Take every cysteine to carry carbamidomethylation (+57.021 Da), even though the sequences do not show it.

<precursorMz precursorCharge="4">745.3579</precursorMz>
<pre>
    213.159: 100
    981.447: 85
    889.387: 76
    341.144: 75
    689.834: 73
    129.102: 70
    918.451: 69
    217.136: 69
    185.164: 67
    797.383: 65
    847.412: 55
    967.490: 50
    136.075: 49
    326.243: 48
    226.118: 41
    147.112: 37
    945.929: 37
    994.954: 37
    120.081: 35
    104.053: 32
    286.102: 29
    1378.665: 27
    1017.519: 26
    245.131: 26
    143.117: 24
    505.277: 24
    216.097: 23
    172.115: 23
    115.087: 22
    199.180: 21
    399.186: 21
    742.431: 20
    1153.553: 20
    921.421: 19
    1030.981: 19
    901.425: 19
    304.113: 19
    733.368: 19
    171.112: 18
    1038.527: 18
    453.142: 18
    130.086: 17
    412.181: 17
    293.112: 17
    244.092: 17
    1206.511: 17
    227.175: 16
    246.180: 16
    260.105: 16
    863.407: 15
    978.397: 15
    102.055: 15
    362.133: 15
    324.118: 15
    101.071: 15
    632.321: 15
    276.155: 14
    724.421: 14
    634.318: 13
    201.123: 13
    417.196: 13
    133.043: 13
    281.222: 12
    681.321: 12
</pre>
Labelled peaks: y1 +K = 147.11, y2 +E = 276.16, y5 +NLE = 632.32, y6 +T = 733.37, y7 +N = 847.41, y8 +A = 918.45, y9 +V = 1017.52, y23(3+) = 863.41, b8 = 978.40, b10 +LD = 1206.51, b15(2+) = 889.39, b16(2+) +L = 945.93, b17(2+) +A = 981.45, b18(2+) +V = 1030.98, y1-H2O = 129.10, y1-NH3 = 130.09, y8-NH3 = 901.43, Imm-Q = 101.07, Imm-E = 102.06, Imm-M = 104.05
Best hit: KMMQTENDLDKAQEDLAVANTNLEEK
Confidence in the match: very likely, 90%
Mass error: +0.5 ppm | Share of listed intensity explained: 34% | Bond coverage: 12 of 25 | Residues the ladder does not order: K1-M3, Q4-D8, L9-D10, K11-D15, N22-E24
Probable co-eluting peptide: VLIISDTLPQDAGIYECVVK/3 at m/z 745.06, with b2 = 213.16, y2 = 246.18, b3 = 326.24, y4 = 505.28, y5 = 634.32, b7 = 742.43, y6 = 797.38, y8 = 967.49, y9 = 1038.53, y10 = 1153.55, y12 = 1378.67

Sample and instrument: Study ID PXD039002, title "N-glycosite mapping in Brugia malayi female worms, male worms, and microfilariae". The sample derives from Brugia malayi. The digest was prepared with trypsin. For these measurements the instrument was Q Exactive.